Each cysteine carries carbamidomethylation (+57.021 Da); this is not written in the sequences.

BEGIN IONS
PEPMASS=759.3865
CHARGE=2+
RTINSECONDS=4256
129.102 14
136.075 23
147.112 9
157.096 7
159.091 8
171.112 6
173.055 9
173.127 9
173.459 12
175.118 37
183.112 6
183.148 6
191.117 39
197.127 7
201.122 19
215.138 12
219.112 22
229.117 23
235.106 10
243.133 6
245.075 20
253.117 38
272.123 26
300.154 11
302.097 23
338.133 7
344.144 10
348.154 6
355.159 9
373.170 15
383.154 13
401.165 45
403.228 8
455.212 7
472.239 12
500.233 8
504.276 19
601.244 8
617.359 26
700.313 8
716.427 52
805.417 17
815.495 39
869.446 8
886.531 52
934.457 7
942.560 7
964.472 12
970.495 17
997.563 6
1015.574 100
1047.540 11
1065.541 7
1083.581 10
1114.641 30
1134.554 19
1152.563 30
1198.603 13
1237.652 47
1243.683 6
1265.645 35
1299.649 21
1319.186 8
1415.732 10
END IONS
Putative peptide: AFTDLTRPYSIFS
Match confidence: high
Lower-ranked matches: n/a
Chemical formula: C71H104N16O21
Matched intensity: 30%
Bonds covered: 8 of 12
Termini: one end was not made by the enzyme
Order not shown by the fragments: A1-F2, P8-S10, F12-S13
Peak assignments:
| m/z | ion |
|---|---|
| 1237.652 | a(11) |
| 191.117 | a(2) |
| 253.117 | y(2) |
| 1265.645 | b(11) |
| 1152.563 | b(10) |
| 136.075 | Imm-Y |
| 219.112 | b(2) |
| 1299.649 | y(11) |
| 1134.554 | b(10)-H2O |
| 970.495 | y(8) |
| 805.417 | b(7) |
| 1198.603 | y(10) |
| 1083.581 | y(9) |
| 235.106 | y(2)-H2O |
| 869.446 | y(7) |
| 348.154 | PYS internal |

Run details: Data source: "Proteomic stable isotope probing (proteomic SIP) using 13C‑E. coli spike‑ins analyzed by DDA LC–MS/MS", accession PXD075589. Cleaved with trypsin. The spectra come from Orbitrap Fusion, and fragmentation was by HCD.